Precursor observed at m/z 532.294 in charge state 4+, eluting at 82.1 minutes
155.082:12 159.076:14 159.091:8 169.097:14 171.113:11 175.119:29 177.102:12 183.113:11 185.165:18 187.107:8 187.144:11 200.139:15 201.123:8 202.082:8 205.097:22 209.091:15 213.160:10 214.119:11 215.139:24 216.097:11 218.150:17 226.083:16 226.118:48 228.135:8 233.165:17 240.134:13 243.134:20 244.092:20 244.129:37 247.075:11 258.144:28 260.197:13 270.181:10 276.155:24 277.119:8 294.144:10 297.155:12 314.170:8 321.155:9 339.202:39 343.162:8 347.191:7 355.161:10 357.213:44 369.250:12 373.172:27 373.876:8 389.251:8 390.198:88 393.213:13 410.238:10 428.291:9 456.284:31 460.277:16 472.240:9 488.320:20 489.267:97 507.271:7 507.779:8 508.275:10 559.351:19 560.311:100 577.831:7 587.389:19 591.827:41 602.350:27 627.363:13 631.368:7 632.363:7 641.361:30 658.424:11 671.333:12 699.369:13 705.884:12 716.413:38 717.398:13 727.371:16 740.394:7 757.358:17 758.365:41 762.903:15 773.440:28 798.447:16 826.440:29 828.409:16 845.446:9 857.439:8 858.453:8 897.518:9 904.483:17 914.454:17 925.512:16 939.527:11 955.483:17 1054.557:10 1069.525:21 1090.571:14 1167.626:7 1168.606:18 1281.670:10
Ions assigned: b2-H2O = 226.118, b2 = 244.129, y2-H2O = 258.144, y2 = 276.155, b3-H2O = 339.202, internal VEN = 343.162, b3 = 357.213, y3-NH3 = 373.172, y3 = 390.198, b4 = 456.284, y4-NH3 = 472.240, y4 = 489.267, b9^2 = 507.779, y9^2 = 508.275, b11^2 = 591.827, y5 = 602.350, b12-H2O^2 = 632.363, b12^2 = 641.361, y6-NH3 = 699.369, b13^2 = 705.884, y13-NH3^2 = 740.394, b14^2 = 762.903, y7-NH3 = 828.409, b8 = 858.453
Leading candidate: DKLVSSEVRPAVENLVNEK (0.99)
Molecular formula: C91H156N26O32 | Theoretical neutral mass: 2125.1379 Da | Matched intensity: 37% | Backbone bonds with an ion: 13 of 18 | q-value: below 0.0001 | Protein: DNA gyrase subunit B (gyrB, Q5LWU8) | Position in protein: 346-364 | Species: Ruegeria pomeroyi | Residues the ladder does not order: D1-K2, S5-V8, E18-K19

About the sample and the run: Species listed for the study: Alteromonas macleodii and Ruegeria pomeroyi DSS-3. The sample: strain: DSS-3; material: cells; medium: glucose + acetate. Enzyme: trypsin. Source instrument: Orbitrap Fusion.